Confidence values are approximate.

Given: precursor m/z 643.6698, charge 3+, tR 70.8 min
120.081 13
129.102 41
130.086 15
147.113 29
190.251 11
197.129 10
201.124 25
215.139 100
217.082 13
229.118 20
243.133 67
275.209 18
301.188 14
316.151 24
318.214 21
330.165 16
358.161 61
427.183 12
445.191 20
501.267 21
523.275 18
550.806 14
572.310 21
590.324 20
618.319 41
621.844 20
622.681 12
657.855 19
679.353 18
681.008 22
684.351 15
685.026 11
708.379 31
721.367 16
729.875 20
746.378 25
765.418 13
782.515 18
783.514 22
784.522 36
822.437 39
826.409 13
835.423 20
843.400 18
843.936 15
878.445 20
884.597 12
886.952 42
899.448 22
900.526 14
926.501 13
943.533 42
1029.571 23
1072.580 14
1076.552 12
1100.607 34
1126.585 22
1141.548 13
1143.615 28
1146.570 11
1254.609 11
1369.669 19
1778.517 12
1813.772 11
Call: IEDLTDVAESPLRGDK(carb)K (0.80)
Explained peaks:
- 129.102: y1-H2O
- 130.086: y1-NH3
- 147.113: y1
- 201.124: internal-DL-CO
- 215.139: a2
- 217.082: internal-TD
- 229.118: internal-DL
- 243.133: b2
- 301.188: y2-NH3
- 316.151: internal-TDV
- 318.214: y2
- 330.165: a3
- 358.161: b3
- 445.191: internal-DLTD
- 572.310: y10++
- 621.844: y11++
- 679.353: y12++
- 721.367: y13-NH3++
- 729.875: y13++
- 835.423: y15-NH3++
- 843.936: y15++
- 899.448: y16-H2O++
- 926.501: y8-NH3
- 943.533: y8
- 1072.580: y9
- 1126.585: y10-NH3
- 1143.615: y10

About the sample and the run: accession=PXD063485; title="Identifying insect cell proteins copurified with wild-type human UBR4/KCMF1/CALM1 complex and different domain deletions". The sample comes from Trichoplusia ni. Conditions of this sample: strain: High Five cells; material: purified recombinant human UBR4/KCMF1/CALM1 complex with copurified insect proteins; extract: HisTrap affinity and size-exclusion purification. Digestion protease: trypsin. Setup: Orbitrap Exploris 480, HCD.